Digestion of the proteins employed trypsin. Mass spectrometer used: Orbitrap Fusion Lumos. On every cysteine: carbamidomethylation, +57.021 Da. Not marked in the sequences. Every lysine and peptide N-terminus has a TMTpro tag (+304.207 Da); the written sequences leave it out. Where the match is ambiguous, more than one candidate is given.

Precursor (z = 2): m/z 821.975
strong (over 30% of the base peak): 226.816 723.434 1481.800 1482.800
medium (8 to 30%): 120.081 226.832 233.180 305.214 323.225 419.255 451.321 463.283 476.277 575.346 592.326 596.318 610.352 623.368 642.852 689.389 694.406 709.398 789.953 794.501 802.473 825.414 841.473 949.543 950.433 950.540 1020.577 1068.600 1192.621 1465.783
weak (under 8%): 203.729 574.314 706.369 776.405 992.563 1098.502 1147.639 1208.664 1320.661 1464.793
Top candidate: NGVNLFAGDK
Certainty: secure, 99%
Modifications: only the fixed ones; Theoretical neutral mass: 1641.9336 Da; Matched intensity: 32%; Neutral mass: 1641.935 Da; Order not fixed by the main ion series: G8-D9
Ions assigned: 120.081 imm F, 305.214 whole tag, 419.255 b1, 451.321 y1, 476.277 b2, 575.346 b3, 623.368 y3, 689.389 b4, 694.406 y4, 802.473 b5, 841.473 y5, 949.543 b6, 950.540 b6 13C, 1020.577 b7, 1068.600 y7, 1192.621 b9